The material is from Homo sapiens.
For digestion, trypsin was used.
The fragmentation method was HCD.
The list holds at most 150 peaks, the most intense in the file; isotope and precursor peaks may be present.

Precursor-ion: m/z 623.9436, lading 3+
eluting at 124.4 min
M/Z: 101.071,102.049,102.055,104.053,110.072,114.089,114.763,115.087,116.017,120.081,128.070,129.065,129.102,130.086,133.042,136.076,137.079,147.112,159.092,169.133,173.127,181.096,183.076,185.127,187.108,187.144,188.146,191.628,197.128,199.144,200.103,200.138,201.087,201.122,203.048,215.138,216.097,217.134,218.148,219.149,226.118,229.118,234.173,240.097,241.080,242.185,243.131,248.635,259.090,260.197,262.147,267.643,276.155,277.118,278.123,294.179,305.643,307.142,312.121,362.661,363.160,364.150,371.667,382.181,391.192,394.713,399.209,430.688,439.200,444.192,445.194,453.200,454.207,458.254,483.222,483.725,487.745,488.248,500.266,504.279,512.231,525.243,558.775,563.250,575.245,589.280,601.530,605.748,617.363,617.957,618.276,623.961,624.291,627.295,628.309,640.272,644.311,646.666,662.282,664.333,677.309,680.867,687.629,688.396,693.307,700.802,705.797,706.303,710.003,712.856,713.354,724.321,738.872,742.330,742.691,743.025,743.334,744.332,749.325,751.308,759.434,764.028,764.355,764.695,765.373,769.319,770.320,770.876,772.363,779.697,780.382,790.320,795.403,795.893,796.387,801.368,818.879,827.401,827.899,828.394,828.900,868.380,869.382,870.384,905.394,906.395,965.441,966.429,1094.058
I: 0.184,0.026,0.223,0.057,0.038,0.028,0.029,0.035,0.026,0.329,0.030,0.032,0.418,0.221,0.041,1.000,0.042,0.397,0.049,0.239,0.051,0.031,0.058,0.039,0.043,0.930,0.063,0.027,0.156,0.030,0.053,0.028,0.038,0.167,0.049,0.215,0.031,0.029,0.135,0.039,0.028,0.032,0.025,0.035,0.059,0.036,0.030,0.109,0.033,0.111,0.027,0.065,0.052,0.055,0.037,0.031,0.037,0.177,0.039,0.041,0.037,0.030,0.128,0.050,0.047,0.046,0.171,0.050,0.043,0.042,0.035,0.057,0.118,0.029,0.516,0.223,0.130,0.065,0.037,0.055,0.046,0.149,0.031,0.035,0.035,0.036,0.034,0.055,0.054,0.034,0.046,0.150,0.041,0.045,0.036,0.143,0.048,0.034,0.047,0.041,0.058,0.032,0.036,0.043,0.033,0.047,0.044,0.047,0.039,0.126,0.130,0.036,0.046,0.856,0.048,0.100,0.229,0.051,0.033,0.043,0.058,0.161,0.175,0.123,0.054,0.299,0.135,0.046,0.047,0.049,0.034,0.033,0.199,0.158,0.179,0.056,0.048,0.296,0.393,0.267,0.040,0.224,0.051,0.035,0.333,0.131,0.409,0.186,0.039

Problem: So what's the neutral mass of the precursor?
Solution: 1868.809 Da, the result of (m/z minus 1.00728) times 3.

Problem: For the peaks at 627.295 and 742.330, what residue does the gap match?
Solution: That is a gap of 115.035, so it matches aspartate (D) (residue mass 115.027).

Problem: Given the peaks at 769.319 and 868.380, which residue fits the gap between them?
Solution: The gap amounts to 99.061; the matching residue is valine (V) at residue mass 99.068.

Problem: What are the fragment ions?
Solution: 147.112 [y1+], 307.142 [y2+], 454.207 [y3+], 525.243 [y4+], 640.272 [y5+], 769.319 [y6+], 868.380 [y7+], 965.441 [y8+], 483.222 [y8++], 399.209 [b3+], 248.635 [b4++], 627.295 [b5+], 742.330 [b6+], 371.667 [b6++], 905.394 [b7+], 453.200 [b7++], 129.102 [y1-H2O+], 130.086 [y1-NH3+], 751.308 [y6-H2O+], 382.181 [b3-NH3+], 305.643 [b5-NH3++], 724.321 [b6-H2O+], 362.661 [b6-H2O++], 444.192 [b7-H2O++], 101.071 [a1+], 618.276 [parent-NH3+++], 169.133 [int(PV-CO)], 197.128 [int(PV)], 201.122 [int(VE-CO)], 229.118 [int(VE)], 512.231 [int(PVEDA)], 102.055 [imm(E)], 104.053 [imm(M)], 120.081 [imm(F)], 133.042 [imm(C(cam))], 136.076 [imm(Y)], 137.079 [imm(Y) 13C], 363.160 [b6-H2O++ 13C], 483.725 [y8++ 13C], 743.334 [b6+ 13C], 744.332 [b6+ 13C2], 770.320 [y6+ 13C], 869.382 [y7+ 13C], 870.384 [y7+ 13C2], 906.395 [b7+ 13C]

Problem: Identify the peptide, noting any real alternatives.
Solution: QRNPMDYPVEDAFC(+57.02)K
Confidence: 99%

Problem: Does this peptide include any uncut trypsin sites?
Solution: Uncut after R2; total 1.

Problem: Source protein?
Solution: Retinoic acid-induced protein 3 (GPRC5A, Q8NFJ5), residues 271 to 285.